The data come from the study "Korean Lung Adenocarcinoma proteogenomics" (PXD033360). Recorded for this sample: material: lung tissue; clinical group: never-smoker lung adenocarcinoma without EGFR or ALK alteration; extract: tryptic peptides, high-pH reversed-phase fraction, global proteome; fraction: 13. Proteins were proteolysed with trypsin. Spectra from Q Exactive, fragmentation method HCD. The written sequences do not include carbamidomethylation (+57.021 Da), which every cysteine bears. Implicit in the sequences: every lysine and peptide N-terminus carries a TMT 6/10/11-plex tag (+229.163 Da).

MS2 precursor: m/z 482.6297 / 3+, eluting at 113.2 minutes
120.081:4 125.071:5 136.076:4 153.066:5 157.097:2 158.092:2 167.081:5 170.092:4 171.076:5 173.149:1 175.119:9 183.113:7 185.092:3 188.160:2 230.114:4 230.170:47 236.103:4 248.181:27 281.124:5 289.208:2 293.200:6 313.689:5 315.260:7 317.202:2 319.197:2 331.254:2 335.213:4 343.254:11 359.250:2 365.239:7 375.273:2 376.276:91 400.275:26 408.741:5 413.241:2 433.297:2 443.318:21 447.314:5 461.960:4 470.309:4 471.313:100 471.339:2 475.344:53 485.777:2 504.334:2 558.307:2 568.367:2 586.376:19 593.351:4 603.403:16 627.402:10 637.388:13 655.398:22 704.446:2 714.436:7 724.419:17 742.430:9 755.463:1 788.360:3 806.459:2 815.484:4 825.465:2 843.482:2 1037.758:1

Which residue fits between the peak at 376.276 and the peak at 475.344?
A residue mass of 99.068, that of valine (V), matches the observed gap of 99.068.

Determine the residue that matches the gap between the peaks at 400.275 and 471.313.
Taking the difference yields 71.038, in agreement with alanine (A), residue mass 71.037.

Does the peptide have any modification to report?
No, none to report.

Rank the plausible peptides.
  LGAPSSTQVK	99%

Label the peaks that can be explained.
471.313: b3 | 376.276: y1 | 475.344: y2 | 230.170: tag ion | 400.275: b2 | 655.398: b5 | 443.318: a3 | 586.376: y3-NH3 | 724.419: b6-H2O | 603.403: y3 | 637.388: b5-H2O | 343.254: b1 | 627.402: a5 | 742.430: b6 | 714.436: a6 | 315.260: a1 | 167.081: int. PS-H2O | 230.114: int. TQ | 815.484: a7 | 185.092: int. PS | 568.367: b4 | 359.250: y1-NH3 | 825.465: b7-H2O | 843.482: b7 | 157.097: int. PS-CO | 704.446: y4

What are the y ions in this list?
y1, y2, y3 and y4.